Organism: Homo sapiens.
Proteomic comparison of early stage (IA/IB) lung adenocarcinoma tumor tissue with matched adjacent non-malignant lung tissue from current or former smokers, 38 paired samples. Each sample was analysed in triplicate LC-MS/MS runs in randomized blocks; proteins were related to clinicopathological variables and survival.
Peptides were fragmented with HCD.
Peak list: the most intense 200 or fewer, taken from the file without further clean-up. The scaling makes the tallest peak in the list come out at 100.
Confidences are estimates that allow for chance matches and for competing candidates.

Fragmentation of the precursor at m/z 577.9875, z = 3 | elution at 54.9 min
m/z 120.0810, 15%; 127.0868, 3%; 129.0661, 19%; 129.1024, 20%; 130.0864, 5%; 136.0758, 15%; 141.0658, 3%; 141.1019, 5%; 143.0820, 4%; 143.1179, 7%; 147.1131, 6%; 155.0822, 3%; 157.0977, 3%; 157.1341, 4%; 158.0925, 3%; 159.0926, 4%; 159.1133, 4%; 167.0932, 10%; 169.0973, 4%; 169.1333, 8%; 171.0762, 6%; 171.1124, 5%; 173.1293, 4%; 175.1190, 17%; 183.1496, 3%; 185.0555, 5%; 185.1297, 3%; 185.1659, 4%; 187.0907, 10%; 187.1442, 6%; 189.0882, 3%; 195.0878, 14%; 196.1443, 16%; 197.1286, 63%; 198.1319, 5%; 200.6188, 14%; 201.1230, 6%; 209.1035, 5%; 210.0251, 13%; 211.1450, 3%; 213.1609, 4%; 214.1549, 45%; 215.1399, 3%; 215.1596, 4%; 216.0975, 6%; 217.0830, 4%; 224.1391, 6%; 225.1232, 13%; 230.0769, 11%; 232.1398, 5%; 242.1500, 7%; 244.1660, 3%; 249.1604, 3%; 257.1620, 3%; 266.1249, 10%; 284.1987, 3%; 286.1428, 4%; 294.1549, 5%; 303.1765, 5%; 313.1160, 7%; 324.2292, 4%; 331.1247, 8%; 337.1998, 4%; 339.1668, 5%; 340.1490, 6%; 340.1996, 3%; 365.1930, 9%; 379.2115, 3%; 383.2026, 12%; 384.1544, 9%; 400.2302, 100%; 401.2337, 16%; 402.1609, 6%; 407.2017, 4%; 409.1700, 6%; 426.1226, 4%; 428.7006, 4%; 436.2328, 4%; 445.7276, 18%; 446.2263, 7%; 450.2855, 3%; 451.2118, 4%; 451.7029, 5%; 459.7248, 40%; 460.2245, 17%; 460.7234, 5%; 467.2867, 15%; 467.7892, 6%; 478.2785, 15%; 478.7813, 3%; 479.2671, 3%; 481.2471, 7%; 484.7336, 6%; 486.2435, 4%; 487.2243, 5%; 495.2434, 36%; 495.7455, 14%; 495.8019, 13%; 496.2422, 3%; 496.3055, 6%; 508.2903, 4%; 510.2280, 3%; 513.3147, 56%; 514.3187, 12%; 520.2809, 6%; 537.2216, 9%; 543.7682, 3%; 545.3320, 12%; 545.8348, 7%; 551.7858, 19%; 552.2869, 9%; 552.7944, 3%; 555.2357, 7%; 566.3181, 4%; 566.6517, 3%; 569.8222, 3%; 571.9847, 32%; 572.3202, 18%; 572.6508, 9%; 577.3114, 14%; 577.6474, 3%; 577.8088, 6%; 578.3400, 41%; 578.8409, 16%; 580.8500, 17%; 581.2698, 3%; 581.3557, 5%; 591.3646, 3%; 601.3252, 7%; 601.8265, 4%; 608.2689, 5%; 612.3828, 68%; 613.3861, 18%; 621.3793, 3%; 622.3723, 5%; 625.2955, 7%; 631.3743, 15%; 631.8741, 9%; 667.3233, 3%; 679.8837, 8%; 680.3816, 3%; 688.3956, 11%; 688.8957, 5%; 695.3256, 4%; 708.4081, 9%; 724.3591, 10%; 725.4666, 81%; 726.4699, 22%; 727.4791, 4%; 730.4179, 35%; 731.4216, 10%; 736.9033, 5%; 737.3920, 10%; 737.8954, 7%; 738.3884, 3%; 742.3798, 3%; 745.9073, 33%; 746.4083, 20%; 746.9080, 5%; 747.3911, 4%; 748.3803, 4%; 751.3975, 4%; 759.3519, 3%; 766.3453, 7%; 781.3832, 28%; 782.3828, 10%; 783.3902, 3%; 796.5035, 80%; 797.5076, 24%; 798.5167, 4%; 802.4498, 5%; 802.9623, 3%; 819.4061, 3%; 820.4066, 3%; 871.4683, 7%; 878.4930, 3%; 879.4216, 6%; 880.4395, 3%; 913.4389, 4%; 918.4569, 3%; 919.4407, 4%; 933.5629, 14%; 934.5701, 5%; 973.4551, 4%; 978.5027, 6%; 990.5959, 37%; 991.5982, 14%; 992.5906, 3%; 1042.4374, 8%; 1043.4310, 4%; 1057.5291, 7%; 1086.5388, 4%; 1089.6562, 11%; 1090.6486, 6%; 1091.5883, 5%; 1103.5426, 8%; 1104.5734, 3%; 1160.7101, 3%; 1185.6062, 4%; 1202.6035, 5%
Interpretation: QIN[Deamidated]NTAVGHALVLPAGR - 95%
Mods: deamidation on N3
Molecular formula: C75H126N24O23
Precursor neutral mass: 1730.941 Da
Stretches of unproven order: none
Peaks accounted for:
129.0661	int(AG)
129.1024	int(VG-28)
141.1019	int(PA-28)
143.1179	int(AV-28)
157.0977	int(VG)
157.1341	int(AL-28)
158.0925	y1-17
167.0932	int(GH-28)
169.0973	int(PA)
171.1124	int(AV)
175.1190	y1
183.1496	int(LP-28)
185.1297	int(AL)
185.1659	int(LV-28)
195.0878	int(GH)
200.6188	y4(2+)
201.1230	y4(2+) iso1
209.1035	int(HA)
211.1450	int(LP)
213.1609	int(LV)
214.1549	a2
215.1596	a2 iso1
216.0975	int(NT)
224.1391	b2-18
225.1232	b2-17
230.0769	int(N[Deamidated]N)
232.1398	y2
242.1500	b2
257.1620	y5(2+)
266.1249	int(GHA)
284.1987	int(ALV)
294.1549	int(VGH)
303.1765	y3
313.1160	int(N[Deamidated]NT-18)
331.1247	int(N[Deamidated]NT)
339.1668	b3-18
340.1490	b3-17
365.1930	int(AVGH)
379.2115	int(GHAL)
383.2026	y4-17
400.2302	y4
401.2337	y4 iso1
402.1609	int(N[Deamidated]NTA)
459.7248	b9-18(2+)
460.2245	b9-18(2+) iso1
460.7234	b9-18(2+) iso2
467.2867	y9(2+)
467.7892	y9(2+) iso1
495.2434	b10-18(2+)
495.7455	b10-18(2+) iso1
513.3147	y5
514.3187	y5 iso1
545.3320	y11(2+)
545.8348	y11(2+) iso1
551.7858	b11-18(2+)
552.2869	b11-18(2+) iso1
555.2357	b5-17
571.9847	precursor-18(3+)
572.3202	precursor-18(3+) iso1
572.6508	precursor-18(3+) iso2
580.8500	y12(2+)
581.3557	y12(2+) iso1
601.3252	b12-18(2+)
601.8265	b12-18(2+) iso1
612.3828	y6
613.3861	y6 iso1
622.3723	y13-18(2+)
625.2955	b6-18
631.3743	y13(2+)
631.8741	y13(2+) iso1
679.8837	y14-17(2+)
680.3816	y14-17(2+) iso1
688.3956	y14(2+)
688.8957	y14(2+) iso1
724.3591	b7-18
725.4666	y7
726.4699	y7 iso1
727.4791	y7 iso2
736.9033	y15-18(2+)
737.3920	y15-17(2+)
737.8954	y15-17(2+) iso1
742.3798	b7
745.9073	y15(2+)
746.4083	y15(2+) iso1
746.9080	y15(2+) iso2
781.3832	b8-18
782.3828	b8-18 iso1
783.3902	b8-18 iso2
796.5035	y8
797.5076	y8 iso1
798.5167	y8 iso2
802.4498	y16(2+)
933.5629	y9
934.5701	y9 iso1
1089.6562	y11
1103.5426	b11-17